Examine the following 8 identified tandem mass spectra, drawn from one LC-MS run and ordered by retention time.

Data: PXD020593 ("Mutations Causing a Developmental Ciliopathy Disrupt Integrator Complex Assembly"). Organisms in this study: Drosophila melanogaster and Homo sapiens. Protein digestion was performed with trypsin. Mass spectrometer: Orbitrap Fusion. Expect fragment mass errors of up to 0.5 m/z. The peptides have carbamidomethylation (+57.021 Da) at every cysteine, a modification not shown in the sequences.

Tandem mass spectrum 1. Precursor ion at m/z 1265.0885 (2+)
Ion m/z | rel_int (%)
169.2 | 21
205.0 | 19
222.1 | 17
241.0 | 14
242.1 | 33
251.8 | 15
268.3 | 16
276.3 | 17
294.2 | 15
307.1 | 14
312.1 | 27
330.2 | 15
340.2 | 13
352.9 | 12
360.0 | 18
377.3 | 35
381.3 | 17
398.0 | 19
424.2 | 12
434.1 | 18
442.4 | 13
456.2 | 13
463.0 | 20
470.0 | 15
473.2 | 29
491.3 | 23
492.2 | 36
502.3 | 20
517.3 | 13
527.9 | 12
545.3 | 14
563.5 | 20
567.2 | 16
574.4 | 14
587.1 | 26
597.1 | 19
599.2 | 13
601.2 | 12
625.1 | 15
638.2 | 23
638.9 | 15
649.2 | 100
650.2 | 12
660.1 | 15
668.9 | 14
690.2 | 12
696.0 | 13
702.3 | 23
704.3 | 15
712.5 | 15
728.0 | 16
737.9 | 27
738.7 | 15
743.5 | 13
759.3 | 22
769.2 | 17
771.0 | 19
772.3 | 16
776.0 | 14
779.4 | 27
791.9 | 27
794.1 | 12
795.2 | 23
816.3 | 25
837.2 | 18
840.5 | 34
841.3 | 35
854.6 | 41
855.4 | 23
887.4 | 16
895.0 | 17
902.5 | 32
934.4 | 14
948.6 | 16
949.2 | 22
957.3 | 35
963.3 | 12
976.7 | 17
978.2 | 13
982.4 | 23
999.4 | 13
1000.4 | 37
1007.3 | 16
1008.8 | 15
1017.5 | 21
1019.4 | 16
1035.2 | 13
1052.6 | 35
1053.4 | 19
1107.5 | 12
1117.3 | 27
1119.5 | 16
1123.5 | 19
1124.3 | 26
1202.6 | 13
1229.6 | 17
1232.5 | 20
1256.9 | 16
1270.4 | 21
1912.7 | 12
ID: LQSSESASNINSSTATNTSSANTTR
Confidence: probable
Competing matches: none found
Formula: C97H165N33O46; Error: +1.5 ppm; Explained intensity: 25%; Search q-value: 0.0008; Precursor neutral mass: 2528.162 Da
Peak labels:
y2 276.3
y3 377.3
y4 491.3
y6 649.2
y8 837.2
y10 1052.6
y11 1123.5
b2 242.1
b5 545.3
b10 1017.5
y4-H2O 473.2
y9-NH3 934.4
b3-NH3 312.1
b8-H2O 772.3
b9-NH3 887.4
b10-H2O 999.4
b10-NH3 1000.4
a5 517.3
y6 isotope 650.2

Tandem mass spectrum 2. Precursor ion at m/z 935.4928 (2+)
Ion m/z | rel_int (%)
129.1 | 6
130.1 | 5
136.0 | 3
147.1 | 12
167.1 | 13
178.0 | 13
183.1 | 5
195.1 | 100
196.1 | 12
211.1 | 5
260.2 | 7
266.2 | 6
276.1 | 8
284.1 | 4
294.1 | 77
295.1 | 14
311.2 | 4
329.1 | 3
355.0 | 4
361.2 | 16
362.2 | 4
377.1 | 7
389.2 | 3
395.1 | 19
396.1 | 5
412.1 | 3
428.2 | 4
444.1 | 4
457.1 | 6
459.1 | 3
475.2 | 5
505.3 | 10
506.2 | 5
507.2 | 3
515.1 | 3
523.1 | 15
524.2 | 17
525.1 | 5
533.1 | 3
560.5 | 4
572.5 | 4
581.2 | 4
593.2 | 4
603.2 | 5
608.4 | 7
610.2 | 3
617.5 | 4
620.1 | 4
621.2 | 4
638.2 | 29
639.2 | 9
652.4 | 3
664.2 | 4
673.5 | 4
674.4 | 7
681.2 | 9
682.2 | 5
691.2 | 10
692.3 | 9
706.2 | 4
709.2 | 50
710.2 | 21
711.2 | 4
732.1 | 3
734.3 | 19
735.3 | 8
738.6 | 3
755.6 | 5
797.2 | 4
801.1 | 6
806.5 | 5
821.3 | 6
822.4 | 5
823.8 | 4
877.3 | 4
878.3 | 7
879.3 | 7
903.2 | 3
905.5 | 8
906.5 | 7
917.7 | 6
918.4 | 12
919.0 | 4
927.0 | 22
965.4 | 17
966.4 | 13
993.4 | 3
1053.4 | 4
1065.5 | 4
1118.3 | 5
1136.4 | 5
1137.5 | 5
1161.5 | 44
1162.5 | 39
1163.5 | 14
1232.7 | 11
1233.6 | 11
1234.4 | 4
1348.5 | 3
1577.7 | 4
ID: GHVTQDAPVSGSPIYTIK
Confidence: confident
Competing matches: none found
Formula: C83H132N22O27; Error: +4.2 ppm; Explained intensity: 66%; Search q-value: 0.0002; Protein match: 116 kDa U5 small nuclear ribonucleoprotein component (Dmel\CG4849, Q9VAX8); Protein's organism: Drosophila melanogaster; Precursor neutral mass: 1868.971 Da
Peak labels:
y1 147.1
y2 260.2
y3 361.2
y4 524.2
y6 734.3
y8 878.3
y9 965.4
y11 1161.5
y12 1232.7
b2 195.1
b3 294.1
b4 395.1
b5 523.1
b6 638.2
b7 709.2
b9 905.5
b12 1136.4
y1-H2O 129.1
b2-NH3 178.0
b3-H2O 276.1
b4-H2O 377.1
b5-H2O 505.3
b6-H2O 620.1
b6-NH3 621.2
b7-H2O 691.2
a2 167.1
a3 266.2
a6 610.2
a7 681.2
imm(Y) 136.0
y3 isotope 362.2
b4 isotope 396.1
y4 isotope 525.1
b6 isotope 639.2
b7 isotope 710.2
y6 isotope 735.3
y9 isotope 966.4
y11 isotope 1162.5

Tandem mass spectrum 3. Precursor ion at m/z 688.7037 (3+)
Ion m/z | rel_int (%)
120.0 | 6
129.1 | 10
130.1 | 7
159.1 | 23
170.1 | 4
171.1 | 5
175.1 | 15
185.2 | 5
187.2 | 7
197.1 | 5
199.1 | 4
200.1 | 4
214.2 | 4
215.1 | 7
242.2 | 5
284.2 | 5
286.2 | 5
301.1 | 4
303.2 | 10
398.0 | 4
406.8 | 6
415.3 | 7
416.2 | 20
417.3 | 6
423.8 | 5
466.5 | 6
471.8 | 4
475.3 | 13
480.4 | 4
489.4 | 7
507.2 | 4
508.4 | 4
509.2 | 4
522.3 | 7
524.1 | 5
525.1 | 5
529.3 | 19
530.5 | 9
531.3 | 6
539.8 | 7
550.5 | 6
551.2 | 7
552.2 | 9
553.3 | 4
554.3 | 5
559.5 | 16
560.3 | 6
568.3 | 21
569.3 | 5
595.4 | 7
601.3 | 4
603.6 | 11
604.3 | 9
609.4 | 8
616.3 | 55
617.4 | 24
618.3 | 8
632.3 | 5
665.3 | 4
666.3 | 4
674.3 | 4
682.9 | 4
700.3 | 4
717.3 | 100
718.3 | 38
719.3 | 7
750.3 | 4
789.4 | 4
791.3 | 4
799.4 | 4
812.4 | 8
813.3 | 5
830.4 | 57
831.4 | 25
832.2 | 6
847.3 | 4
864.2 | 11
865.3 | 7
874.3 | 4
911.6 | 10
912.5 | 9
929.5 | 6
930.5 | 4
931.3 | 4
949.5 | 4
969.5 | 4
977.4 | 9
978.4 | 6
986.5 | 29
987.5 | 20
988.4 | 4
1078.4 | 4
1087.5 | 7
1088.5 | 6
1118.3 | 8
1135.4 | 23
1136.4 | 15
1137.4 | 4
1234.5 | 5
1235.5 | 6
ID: WNNHPTNLTGVLTSLLQR
Confidence: confident
Competing matches: none found
Formula: C91H146N28O27; Error: -0.9 ppm; Explained intensity: 63%; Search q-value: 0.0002; Protein match: Sex determination protein fruitless (fru, Q8IN81); Protein's organism: Drosophila melanogaster; Precursor neutral mass: 2063.089 Da
Peak labels:
y1 175.1
y2 303.2
y3 416.2
y4 529.3
y5 616.3
y6 717.3
y7 830.4
y8 929.5
y9 986.5
y10 1087.5
b2 301.1
b4 552.2
b6 750.3
b7 864.2
b8 977.4
b9 1078.4
b9++ 539.8
b10 1135.4
b10++ 568.3
b11 1234.5
b12++ 674.3
y7-H2O 812.4
b7-NH3 847.3
b10-H2O++ 559.5
imm(W) 159.1
y3 isotope 417.3
b4 isotope 553.3
y5 isotope 617.4
y6 isotope 718.3
y7 isotope 831.4
b7 isotope 865.3
y8 isotope 930.5
b8 isotope 978.4
y9 isotope 987.5
y10 isotope 1088.5
b10 isotope 1136.4

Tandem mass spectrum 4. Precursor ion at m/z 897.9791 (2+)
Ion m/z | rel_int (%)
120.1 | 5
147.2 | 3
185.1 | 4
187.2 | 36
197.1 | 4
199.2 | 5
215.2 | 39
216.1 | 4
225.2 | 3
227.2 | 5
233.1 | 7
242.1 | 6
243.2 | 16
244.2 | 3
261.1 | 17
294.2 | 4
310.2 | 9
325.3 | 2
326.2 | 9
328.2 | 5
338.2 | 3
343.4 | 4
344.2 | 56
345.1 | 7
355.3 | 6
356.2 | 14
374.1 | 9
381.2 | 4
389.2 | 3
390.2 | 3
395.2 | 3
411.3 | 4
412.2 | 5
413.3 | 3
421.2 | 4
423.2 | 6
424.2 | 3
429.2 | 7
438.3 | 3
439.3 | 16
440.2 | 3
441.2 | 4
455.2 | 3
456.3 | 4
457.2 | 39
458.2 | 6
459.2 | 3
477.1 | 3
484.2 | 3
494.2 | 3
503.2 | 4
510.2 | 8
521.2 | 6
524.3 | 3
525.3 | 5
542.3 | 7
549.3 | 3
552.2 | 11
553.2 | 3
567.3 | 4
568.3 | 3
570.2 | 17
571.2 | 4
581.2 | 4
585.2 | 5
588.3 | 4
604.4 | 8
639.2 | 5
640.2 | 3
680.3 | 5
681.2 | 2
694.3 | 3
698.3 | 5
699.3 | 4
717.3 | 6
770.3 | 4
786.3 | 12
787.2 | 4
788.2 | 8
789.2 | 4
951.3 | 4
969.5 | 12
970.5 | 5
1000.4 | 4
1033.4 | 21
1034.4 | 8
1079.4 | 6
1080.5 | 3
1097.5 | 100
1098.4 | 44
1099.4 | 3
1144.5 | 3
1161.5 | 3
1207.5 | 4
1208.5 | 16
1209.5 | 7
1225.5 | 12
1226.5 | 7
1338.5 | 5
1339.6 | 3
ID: TLELLQPTIFEEAYK
Confidence: confident
Competing matches: none found
Formula: C84H131N17O26; Error: -0.8 ppm; Explained intensity: 62%; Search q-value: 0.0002; Protein match: Integrator complex subunit 1 (IntS1, Q9W1C5); Protein's organism: Drosophila melanogaster; Precursor neutral mass: 1793.944 Da
Peak labels:
y1 147.2
y2 310.2
y3 381.2
y4 510.2
y5 639.2
y6 786.3
y8 1000.4
y9 1097.5
y9++ 549.3
y10 1225.5
b2 215.2
b3 344.2
b4 457.2
b5 570.2
b6 698.3
y9-H2O 1079.4
y10-H2O 1207.5
y10-NH3 1208.5
y10-H2O++ 604.4
b2-H2O 197.1
b3-H2O 326.2
b4-H2O 439.3
b5-H2O 552.2
b6-H2O 680.3
a2 187.2
a4 429.2
a5 542.3
imm(F) 120.1
b4 isotope 458.2
b5-H2O isotope 553.2
b5 isotope 571.2
y6 isotope 787.2
y9 isotope 1098.4
y10-NH3 isotope 1209.5
y10 isotope 1226.5

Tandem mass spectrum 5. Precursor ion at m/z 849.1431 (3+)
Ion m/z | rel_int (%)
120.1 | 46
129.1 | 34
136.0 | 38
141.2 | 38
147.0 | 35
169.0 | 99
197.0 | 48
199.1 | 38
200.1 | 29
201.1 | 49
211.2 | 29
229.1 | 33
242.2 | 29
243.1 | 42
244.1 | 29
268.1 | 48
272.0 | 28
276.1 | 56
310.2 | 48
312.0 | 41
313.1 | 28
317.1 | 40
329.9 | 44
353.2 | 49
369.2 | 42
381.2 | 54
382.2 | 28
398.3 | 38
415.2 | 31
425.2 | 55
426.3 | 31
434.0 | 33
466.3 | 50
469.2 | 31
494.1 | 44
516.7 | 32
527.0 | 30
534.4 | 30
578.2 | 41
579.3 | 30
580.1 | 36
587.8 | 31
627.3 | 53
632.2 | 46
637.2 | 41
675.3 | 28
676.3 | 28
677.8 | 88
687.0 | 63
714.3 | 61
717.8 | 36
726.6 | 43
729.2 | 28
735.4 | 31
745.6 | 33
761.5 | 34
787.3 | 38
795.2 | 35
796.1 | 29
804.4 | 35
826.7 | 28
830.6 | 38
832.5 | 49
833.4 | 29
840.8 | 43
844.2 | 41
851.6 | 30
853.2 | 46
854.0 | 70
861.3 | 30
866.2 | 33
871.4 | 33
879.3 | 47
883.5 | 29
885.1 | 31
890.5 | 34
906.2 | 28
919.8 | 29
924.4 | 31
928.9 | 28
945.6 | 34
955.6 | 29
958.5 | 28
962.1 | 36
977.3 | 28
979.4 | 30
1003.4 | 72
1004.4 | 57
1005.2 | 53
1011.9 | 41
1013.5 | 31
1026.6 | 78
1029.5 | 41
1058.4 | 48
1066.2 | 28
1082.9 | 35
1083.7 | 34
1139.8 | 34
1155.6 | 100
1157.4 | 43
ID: APVLLVVEHAQQSAVNTLNMIVAK
Confidence: confident
Competing matches: none found
Formula: C113H193N31O33S; Error: -0.9 ppm; Explained intensity: 21%; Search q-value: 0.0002; Protein match: ATP-dependent chromatin assembly factor large subunit (Acf, Q9V9T4); Protein's organism: Drosophila melanogaster; Precursor neutral mass: 2544.407 Da
Peak labels:
y1 147.0
y3 317.1
y6 675.3
y9 1003.4
y18++ 977.3
y19++ 1026.6
y20++ 1082.9
y21++ 1139.8
b2 169.0
b3 268.1
b4 381.2
b5 494.1
b9 958.5
b10 1029.5
b13++ 687.0
b20++ 1058.4
y9 isotope 1004.4

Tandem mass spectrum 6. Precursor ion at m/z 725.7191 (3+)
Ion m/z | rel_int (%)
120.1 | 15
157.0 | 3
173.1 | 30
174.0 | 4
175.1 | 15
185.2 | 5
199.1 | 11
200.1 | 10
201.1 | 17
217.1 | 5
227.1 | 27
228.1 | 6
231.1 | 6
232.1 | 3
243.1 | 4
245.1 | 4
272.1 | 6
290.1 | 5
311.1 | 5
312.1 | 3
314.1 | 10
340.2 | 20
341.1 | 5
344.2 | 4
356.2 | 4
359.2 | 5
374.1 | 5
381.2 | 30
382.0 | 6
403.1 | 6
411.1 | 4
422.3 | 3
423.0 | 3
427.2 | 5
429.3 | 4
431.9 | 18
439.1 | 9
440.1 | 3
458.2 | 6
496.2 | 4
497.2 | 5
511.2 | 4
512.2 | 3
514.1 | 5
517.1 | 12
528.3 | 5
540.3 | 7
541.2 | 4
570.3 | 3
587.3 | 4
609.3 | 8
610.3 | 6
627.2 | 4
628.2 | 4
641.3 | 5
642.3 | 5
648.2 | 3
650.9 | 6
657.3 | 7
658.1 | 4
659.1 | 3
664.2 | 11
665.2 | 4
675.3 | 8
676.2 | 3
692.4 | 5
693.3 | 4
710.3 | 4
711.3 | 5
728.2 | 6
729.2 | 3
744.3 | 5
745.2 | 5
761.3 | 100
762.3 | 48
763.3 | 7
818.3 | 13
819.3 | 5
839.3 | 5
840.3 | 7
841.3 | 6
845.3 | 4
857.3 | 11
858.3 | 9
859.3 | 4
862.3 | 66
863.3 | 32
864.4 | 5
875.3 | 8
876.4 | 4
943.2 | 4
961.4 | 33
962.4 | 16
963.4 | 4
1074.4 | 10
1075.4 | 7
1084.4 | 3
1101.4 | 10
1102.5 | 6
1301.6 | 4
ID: SIAQNLTFPELVTPFNIDR
Confidence: confident
Competing matches: none found
Formula: C99H155N25O30; Error: -0.8 ppm; Explained intensity: 61%; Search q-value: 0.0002; Precursor neutral mass: 2174.135 Da
Peak labels:
y1 175.1
y2 290.1
y3 403.1
y4 517.1
y5 664.2
y6 761.3
y6++ 381.2
y7 862.3
y7++ 431.9
y8 961.4
y9 1074.4
y11++ 650.9
b2 201.1
b5 514.1
b6 627.2
b6++ 314.1
b7 728.2
b8 875.3
b10 1101.4
b12++ 657.3
y1-H2O 157.0
y6-NH3 744.3
y7-NH3 845.3
b7-H2O 710.3
b7-NH3 711.3
b8-H2O 857.3
a2 173.1
imm(F) 120.1
y5 isotope 665.2
b7 isotope 729.2
y6 isotope 762.3
y7 isotope 863.3
b8 isotope 876.4
y8 isotope 962.4
y9 isotope 1075.4
b10 isotope 1102.5

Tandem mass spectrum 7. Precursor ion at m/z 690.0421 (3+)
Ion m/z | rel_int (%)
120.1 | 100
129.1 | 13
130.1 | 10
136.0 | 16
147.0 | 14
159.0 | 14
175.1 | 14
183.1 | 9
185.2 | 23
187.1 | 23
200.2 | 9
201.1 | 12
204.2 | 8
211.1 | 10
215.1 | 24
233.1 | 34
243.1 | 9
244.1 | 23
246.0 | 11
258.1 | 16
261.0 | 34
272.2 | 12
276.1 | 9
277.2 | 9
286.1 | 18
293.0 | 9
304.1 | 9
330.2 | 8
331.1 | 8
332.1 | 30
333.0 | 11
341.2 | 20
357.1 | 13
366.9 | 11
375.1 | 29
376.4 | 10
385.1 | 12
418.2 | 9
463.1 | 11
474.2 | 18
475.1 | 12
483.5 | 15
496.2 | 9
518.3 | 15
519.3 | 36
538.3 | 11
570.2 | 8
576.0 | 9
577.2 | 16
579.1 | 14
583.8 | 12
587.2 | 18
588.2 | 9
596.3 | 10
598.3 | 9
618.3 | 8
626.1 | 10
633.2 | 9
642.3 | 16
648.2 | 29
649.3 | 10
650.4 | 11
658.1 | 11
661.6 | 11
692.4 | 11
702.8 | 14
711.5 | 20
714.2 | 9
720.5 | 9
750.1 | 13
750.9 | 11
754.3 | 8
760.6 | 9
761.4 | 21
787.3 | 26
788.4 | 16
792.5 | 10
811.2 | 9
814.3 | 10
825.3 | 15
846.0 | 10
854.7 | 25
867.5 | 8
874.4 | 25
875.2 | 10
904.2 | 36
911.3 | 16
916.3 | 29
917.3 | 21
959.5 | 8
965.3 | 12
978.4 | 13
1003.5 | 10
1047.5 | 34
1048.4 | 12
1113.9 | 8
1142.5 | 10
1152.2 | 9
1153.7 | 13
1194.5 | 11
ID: IPASPIIGNMAELLETSVGR
Confidence: confident
Competing matches: none found
Formula: C90H154N24O29S; Error: +0.5 ppm; Explained intensity: 16%; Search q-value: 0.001; Protein match: Titin (clone 1.14, B7Z0I8); Protein's organism: Drosophila melanogaster; Precursor neutral mass: 2067.104 Da
Peak labels:
y1 175.1
y4 418.2
y5 519.3
y6 648.2
y7 761.4
y8 874.4
y9 1003.5
b2 211.1
b7 692.4
b12 1194.5
b11-H2O 1047.5
a2 183.1
y6 isotope 649.3
y8 isotope 875.2
b11-H2O isotope 1048.4

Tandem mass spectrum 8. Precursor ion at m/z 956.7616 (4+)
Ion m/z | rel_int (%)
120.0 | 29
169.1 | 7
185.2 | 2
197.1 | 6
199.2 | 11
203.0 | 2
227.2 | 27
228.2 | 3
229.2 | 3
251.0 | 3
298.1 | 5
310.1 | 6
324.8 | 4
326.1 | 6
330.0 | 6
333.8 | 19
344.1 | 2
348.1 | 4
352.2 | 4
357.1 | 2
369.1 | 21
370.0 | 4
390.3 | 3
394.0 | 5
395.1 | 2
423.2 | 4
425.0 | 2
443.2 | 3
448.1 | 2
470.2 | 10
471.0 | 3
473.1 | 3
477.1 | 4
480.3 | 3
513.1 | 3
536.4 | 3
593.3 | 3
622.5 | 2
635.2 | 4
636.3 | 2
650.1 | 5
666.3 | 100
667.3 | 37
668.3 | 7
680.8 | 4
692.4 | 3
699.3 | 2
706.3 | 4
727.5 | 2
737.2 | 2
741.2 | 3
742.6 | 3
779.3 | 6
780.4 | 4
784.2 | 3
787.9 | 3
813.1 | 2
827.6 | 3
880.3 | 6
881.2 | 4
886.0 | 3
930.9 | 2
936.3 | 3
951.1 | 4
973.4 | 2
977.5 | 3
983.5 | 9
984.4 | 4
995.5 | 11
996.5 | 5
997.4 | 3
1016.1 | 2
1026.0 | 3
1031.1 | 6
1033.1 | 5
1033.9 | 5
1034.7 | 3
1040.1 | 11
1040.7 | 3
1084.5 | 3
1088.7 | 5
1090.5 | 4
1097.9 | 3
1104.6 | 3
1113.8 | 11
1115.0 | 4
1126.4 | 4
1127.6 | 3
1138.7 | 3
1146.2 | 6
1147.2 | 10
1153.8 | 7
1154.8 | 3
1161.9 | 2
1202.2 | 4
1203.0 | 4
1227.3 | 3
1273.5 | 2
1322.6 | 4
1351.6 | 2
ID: LLVPVLGLSNTDLTQGDRSPVDLFFMDTLPVTPPR
Confidence: probable
Competing matches: none found
Formula: C173H279N43O52S; Error: -1.5 ppm; Explained intensity: 49%; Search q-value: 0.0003; Protein match: DNA-directed RNA polymerase I subunit RPA1 (RpI1, P91875); Protein's organism: Drosophila melanogaster; Precursor neutral mass: 3823.017 Da
Peak labels:
y3 369.1
y4 470.2
y6 666.3
y6++ 333.8
y7 779.3
y9 995.5
y11 1273.5
b2 227.2
b3 326.1
b4 423.2
b7 692.4
a2 199.2
a3 298.1
imm(F) 120.0
y3 isotope 370.0
y4 isotope 471.0
y6 isotope 667.3
y7 isotope 780.4
y9 isotope 996.5